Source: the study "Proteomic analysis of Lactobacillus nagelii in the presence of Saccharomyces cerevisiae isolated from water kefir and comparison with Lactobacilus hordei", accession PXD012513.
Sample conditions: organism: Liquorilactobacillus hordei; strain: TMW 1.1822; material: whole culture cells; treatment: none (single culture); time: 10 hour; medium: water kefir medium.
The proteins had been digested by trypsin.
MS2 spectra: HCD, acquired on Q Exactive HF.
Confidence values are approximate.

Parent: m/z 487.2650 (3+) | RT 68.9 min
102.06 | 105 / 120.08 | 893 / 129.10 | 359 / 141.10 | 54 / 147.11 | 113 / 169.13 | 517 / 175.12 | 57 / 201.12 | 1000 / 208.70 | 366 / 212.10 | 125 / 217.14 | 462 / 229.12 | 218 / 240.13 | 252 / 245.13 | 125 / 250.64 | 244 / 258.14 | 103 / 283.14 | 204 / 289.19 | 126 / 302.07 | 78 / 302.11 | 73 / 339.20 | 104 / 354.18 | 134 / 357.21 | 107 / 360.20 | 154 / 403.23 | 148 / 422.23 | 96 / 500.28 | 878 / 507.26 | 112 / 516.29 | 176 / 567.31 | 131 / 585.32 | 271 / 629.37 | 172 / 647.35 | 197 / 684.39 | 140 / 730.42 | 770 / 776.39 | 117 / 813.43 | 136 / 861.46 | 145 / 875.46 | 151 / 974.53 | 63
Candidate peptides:
- DIEKVVEFPNAAK 99%
Monoisotopic mass: 1458.7718 Da | Backbone bonds with an ion: 9 of 12 | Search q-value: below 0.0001 | Protein: Inosine-5'-monophosphate dehydrogenase (guaB, A0A3Q8CZ81) | Protein positions: 205-217 | Species: Liquorilactobacillus hordei
Assigned peaks:
imm E: 102.06
imm F: 120.08
y1-H2O: 129.10
y1: 147.11
a2: 201.12
int(PN): 212.10
b2: 229.12
int(EK-H2O): 240.13
y5++: 250.64
int(EK): 258.14
int(PNA): 283.14
y3: 289.19
int(EKV-H2O): 339.20
int(PNAA): 354.18
int(EKV): 357.21
y4: 403.23
y5: 500.28
b5-H2O: 567.31
b5: 585.32
y6: 647.35
b6: 684.39
y7: 776.39
b7: 813.43
y8: 875.46
y9: 974.53
Probably mixed in: LMTLNNLR [z=2] - y1 175.12, b2 245.13, y4 516.29, y5 629.37, y6 730.42, y7 861.46